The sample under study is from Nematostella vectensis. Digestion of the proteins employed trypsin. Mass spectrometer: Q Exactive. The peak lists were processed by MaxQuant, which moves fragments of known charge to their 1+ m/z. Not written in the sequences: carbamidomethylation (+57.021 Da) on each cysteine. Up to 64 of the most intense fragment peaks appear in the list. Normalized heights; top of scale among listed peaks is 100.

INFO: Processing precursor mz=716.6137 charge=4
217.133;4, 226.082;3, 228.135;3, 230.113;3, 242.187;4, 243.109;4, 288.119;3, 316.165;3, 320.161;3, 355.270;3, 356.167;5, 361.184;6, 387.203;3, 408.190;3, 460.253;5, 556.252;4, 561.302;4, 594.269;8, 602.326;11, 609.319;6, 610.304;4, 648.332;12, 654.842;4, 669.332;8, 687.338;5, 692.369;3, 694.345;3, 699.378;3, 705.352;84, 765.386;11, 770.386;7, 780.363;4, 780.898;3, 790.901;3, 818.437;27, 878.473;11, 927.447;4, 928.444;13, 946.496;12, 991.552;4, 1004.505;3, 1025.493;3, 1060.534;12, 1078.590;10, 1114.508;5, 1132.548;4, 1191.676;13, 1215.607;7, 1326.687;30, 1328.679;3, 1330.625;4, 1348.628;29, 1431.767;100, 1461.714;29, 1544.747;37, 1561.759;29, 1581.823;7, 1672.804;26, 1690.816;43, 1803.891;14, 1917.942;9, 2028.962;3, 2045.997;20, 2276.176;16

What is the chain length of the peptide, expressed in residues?
A total of 26 residues.

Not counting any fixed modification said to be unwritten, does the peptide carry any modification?
No modifications to list.

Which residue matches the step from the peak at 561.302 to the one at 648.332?
Observed 87.030, residue mass 87.032, matched to serine (S).

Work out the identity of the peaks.
internal-IN 228.135, internal-TQ 230.113, internal-NQ 243.109, b3 356.167, y3 361.184, y4 460.253, b5 556.252, y5 561.302, b11²⁺ 610.304, y6 648.332, b6 669.332, y7-H2O 687.338, y7 705.352, b7 770.386, y8 818.437, y9 946.496, b9 1004.505, y10 1060.534, b10 1132.548, b12-H2O 1330.625, b12 1348.628, b13 1461.714, b14-H2O 1544.747, b15-H2O 1672.804, b15 1690.816, b16 1803.891, b17 1917.942, b18-NH3 2028.962, b18 2045.997

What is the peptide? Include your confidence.
AFHAELTPHQSEITQINQLGSTVGER
How sure: firm

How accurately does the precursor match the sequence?
The calculated m/z comes out at 716.6138, for an error of -0.1 ppm.

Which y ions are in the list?
y3, y4, y5, y6, y7, y8, y9 and y10.

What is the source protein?
Microtubule-actin cross-linking factor 1 (NEMVEDRAFT_v1g189121, A7SF35), residues 325 to 350 (other genes whose proteins hold it: 1).